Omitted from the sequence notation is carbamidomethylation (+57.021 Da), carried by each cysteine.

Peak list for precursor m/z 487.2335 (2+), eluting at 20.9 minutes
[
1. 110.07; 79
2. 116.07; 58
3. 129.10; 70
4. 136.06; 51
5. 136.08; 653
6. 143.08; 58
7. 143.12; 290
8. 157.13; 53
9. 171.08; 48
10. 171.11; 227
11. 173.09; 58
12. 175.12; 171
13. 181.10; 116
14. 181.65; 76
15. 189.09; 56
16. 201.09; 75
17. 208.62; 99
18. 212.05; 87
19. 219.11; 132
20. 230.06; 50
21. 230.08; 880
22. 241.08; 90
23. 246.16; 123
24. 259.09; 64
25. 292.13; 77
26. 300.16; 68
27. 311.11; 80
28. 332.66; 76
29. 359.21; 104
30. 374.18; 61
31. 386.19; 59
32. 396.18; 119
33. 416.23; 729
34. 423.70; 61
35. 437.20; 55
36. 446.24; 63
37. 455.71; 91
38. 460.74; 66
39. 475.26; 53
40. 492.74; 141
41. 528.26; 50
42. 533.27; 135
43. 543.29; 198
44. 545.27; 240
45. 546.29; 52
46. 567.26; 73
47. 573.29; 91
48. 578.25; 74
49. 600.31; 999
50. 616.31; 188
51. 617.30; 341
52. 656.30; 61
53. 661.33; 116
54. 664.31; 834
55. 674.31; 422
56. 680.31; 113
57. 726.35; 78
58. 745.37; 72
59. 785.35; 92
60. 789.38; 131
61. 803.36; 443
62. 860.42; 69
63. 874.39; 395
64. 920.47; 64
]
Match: VAEEEPSGR (prob. 99%)
Modified residues: none; Calculated monoisotopic mass: 972.4512 Da; Bond coverage: 6 of 8; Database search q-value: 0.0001; Taxon: Mycobacterium tuberculosis; Observed mass: 972.452 Da; Order not shown by the fragments: P6-G8
Assigned peaks:
143.12  a2
171.11  b2
175.12  y1
208.62  y4^2+
300.16  b3
416.23  y4
545.27  y5
656.30  y6-H2O
674.31  y6
785.35  y7-H2O
803.36  y7
874.39  y8

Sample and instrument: Sample origin: Mycobacterium tuberculosis H37Rv. Digest: trypsin. Note that the instrument was Orbitrap Eclipse.